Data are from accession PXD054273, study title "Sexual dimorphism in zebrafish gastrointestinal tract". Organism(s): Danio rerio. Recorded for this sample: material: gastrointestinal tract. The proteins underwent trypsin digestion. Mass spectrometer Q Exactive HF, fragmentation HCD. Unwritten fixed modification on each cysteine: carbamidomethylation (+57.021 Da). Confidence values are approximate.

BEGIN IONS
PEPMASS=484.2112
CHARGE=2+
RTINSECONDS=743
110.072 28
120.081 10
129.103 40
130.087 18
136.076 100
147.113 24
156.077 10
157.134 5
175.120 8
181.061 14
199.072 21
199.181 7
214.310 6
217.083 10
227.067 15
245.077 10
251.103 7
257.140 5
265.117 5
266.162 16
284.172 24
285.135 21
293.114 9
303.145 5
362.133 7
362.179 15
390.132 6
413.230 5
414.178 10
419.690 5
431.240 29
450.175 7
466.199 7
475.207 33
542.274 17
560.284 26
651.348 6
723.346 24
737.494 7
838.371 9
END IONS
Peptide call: EDYEFHK (0.99)
Modified residues: none | Theoretical neutral mass: 966.4083 Da | Error: -0.5 ppm | Explained intensity: 82% | Bonds covered: 6 of 6 | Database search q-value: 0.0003 | Measured neutral mass: 966.408 Da | Order not shown by the fragments: none
Peak assignments: 110.072 = imm(H) | 120.081 = imm(F) | 129.103 = y1-H2O+ | 130.087 = y1-NH3+ | 136.076 = imm(Y) | 147.113 = y1+ | 217.083 = a2+ | 227.067 = b2-H2O+ | 245.077 = b2+ | 257.140 = int FH-CO | 265.117 = int YE-CO | 266.162 = y2-H2O+ | 284.172 = y2+ | 285.135 = int FH | 293.114 = int YE | 362.179 = y5++ | 390.132 = b3-H2O+ | 413.230 = y3-H2O+ | 414.178 = int EFH | 419.690 = y6++ | 431.240 = y3+ | 475.207 = parent-H2O++ | 542.274 = y4-H2O+ | 560.284 = y4+ | 723.346 = y5+ | 838.371 = y6+